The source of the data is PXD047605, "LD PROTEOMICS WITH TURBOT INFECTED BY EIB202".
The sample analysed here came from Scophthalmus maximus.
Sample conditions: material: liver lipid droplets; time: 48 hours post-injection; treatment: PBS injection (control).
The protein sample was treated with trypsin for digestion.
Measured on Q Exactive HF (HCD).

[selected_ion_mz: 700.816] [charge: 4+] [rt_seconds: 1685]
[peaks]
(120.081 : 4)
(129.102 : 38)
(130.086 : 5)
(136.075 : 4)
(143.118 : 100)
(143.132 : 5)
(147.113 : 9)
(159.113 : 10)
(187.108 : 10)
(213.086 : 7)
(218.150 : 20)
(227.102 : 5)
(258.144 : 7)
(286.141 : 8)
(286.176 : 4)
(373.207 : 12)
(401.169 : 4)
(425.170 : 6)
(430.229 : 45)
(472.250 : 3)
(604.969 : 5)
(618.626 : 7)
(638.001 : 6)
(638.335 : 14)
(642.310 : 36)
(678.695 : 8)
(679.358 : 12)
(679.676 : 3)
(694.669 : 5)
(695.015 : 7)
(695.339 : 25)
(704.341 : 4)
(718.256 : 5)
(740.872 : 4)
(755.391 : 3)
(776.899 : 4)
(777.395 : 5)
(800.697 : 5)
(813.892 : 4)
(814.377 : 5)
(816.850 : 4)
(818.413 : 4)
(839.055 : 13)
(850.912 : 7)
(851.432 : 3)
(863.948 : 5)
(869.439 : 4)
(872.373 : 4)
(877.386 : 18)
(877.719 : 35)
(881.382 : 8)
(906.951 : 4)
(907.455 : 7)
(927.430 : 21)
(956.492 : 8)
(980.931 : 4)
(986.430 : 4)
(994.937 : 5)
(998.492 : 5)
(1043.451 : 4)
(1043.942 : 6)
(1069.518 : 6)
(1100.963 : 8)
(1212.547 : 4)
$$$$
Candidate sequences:
1. (cam)-IDDSDDTKPEEWDKAENIPDPDAK, probability 0.80
2. ID(cam)DSDDTKPEEWDKAENIPDPDAK, probability 0.05
The doubt is over which residue is modified.
Ion assignments (top candidate): 147.113 y1; 218.150 y2; 430.229 y4; 642.310 y6; 755.391 y7; 869.439 y8; 998.492 y9; 1069.518 y10; 814.377 y14++; 927.430 y16++; 618.626 y16+++; 695.015 y18+++; 800.697 y21+++; 839.055 y22+++; 877.386 y23+++; 286.141 b2; 401.169 b3; 718.256 b6; 129.102 y1-H2O; 130.086 y1-NH3; 851.432 y8-H2O; 143.118 a1; 258.144 a2; 213.086 PD internal; 227.102 PE internal; 425.170 PDPD internal; 877.719 y23+++ 13C